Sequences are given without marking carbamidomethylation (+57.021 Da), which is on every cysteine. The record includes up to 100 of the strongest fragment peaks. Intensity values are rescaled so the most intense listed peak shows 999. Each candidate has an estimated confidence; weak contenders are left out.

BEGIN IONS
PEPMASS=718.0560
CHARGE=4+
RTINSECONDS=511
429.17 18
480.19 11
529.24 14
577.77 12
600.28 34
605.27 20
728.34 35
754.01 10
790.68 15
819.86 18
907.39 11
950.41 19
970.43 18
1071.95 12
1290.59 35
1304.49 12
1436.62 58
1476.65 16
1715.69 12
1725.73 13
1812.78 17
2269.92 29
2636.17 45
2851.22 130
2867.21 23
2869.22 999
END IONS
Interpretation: SEQHGSSSGLSSSYGQHGSGSHQSSGHGR
Assignment confidence: probable
Matched intensity: 79%
Cleavages seen: 8 of 28
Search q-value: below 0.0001
From protein: Hornerin (HRNR, Q86YZ3)
Position in protein: 739-767
Protein's organism: Homo sapiens
Neutral mass: 2868.195 Da
Residues whose order the peaks leave open: S1-G9, Y14-Q16, H17-H22, S24-R29
Explained peaks: {"600.28": "y_6", "728.34": "y_7", "1290.59": "y_13", "819.86": "y_16(2+)", "1725.73": "y_17", "1812.78": "y_18", "950.41": "y_19(2+)", "429.17": "b_9(2+)", "970.43": "b_10", "529.24": "b_11(2+)", "2269.92": "b_23", "2636.17": "y_27-NH3", "2869.22": "prec"}

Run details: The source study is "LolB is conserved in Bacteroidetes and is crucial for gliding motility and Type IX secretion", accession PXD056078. In terms of species, the sample is from Flavobacterium johnsoniae. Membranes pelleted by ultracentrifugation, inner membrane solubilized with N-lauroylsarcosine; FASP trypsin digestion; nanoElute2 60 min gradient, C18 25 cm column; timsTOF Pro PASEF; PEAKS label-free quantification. Enzymatic digestion was performed using trypsin. The peptides were measured on timsTOF Pro.